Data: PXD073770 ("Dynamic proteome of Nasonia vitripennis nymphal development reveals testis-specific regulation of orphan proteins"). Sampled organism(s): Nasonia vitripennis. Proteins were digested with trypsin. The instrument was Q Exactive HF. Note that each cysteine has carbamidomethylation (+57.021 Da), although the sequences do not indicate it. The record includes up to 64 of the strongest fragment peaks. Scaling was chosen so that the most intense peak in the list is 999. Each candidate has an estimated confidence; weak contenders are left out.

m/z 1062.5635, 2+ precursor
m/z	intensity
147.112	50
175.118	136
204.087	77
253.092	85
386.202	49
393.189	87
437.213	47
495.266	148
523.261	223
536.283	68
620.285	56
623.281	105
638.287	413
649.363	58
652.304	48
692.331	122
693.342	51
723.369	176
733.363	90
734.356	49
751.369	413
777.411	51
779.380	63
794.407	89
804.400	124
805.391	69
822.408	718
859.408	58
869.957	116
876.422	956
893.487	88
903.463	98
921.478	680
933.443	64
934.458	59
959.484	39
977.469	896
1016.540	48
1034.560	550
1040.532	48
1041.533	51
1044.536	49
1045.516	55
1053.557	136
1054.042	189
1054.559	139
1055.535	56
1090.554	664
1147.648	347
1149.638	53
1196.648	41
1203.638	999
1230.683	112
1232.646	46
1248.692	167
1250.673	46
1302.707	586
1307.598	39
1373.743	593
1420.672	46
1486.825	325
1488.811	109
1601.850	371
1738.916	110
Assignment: VGTQHDLAVLITPGVTESMR (prob. 99%)
Modified residues: none
Calculated monoisotopic mass: 2123.1045 Da
Precursor error: +3.7 ppm
Explained intensity: 84%
Backbone bonds with an ion: 12 of 19
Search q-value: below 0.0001
Neutral mass: 2123.112 Da
Order taken from the database: V1-Q4, P13-V15, T16-E17, S18-M19
Annotated peaks:
mz,ion
175.12,y1
253.09,HD internal
386.20,b4
393.19,y3
437.21,HDLA internal
495.27,a5
523.26,b5
623.28,y5
638.29,b6
733.36,b7-H2O
751.37,b7
804.40,b8-H2O
822.41,b8
869.96,y16++
876.42,y8
893.49,a9
903.46,b9-H2O
921.48,b9
977.47,y9
1016.54,b10-H2O
1034.56,b10
1053.56,precursor-H2O++
1054.04,precursor-NH3++
1090.55,y10
1147.65,b11
1203.64,y11
1230.68,b12-H2O
1248.69,b12
1302.71,y12
1373.74,y13
1486.83,y14
1601.85,y15
1738.92,y16